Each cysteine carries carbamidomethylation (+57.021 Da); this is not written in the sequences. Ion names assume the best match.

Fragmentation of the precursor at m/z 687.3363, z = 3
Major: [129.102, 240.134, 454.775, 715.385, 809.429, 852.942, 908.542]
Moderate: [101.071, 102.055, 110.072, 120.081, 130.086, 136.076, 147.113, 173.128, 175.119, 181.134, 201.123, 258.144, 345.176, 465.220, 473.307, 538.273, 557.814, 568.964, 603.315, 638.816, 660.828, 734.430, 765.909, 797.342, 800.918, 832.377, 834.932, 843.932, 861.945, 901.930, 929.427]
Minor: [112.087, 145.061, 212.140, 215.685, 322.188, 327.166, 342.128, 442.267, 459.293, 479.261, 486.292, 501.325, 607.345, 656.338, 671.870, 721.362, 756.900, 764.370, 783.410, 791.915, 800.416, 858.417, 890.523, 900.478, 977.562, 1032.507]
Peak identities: 175.119 y1 +R, 501.325 y4 +GLR, 908.542 y8, 454.775 y8 2+, 538.273 y9 2+ +S(ph), 656.338 y11 2+ +VH, 764.370 y13 2+ +SE, 858.417 y15 2+ +ST, 901.930 y16 2+ +S, 145.061 b2 +GS, 258.144 b3 +I, 345.176 b4 +S, 977.562 y9-H3PO4, 557.814 y10-H3PO4 2+, 607.345 y11-H3PO4 2+, 671.870 y12-H3PO4 2+, 715.385 y13-H3PO4 2+, 765.909 y14-H3PO4 2+, 809.429 y15-H3PO4 2+, 852.942 y16-H3PO4 2+, 240.134 b3-H2O, 327.166 b4-H2O, 173.128 internal SI-CO, 201.123 internal SI, 102.055 Imm-E, 110.072 Imm-H, 112.087 Imm-R-NH3
Proposed peptides: {"GSISSTSEVHS(ph)PPNVGLRR": "99%"}
Precursor mass error: +1.1 ppm
Intensity explained: 55%
Protein's organism: Homo sapiens
Precursor neutral mass: 2058.987 Da
Order not shown by the fragments: G1-S2, S5-T6, S7-E8, V9-H10, P12-V15, G16-R18

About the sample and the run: The sample under study is from Homo sapiens. Conditions of this sample: material: cultured cells (cell line). Spectrometer: Q Exactive HF.